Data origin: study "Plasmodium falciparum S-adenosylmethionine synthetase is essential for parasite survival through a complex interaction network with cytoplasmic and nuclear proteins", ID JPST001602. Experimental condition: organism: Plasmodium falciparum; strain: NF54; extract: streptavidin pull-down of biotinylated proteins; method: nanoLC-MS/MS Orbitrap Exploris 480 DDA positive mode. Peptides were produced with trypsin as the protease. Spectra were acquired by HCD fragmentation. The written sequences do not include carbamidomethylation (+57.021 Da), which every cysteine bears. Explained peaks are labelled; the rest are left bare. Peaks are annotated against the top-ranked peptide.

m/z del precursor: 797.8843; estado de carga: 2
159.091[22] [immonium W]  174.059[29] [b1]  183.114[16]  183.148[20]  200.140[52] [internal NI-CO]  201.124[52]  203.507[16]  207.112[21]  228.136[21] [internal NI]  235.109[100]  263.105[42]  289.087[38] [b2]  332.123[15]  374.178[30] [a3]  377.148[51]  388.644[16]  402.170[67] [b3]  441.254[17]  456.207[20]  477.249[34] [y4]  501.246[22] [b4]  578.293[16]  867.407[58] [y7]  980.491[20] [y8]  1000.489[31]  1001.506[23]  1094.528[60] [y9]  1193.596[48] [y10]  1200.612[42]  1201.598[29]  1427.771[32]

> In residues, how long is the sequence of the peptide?
13 amino acid residues.

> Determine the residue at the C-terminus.
The residue is lysine (K).

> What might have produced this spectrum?
[Acetyl]-MDIVNINFESGWK
Chance of being right: 99%

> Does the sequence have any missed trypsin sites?
No, none.

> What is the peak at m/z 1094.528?
The peak at m/z 1094.528 comes from y9, that is, the last 9 residues (NINFESGWK), charge 1+.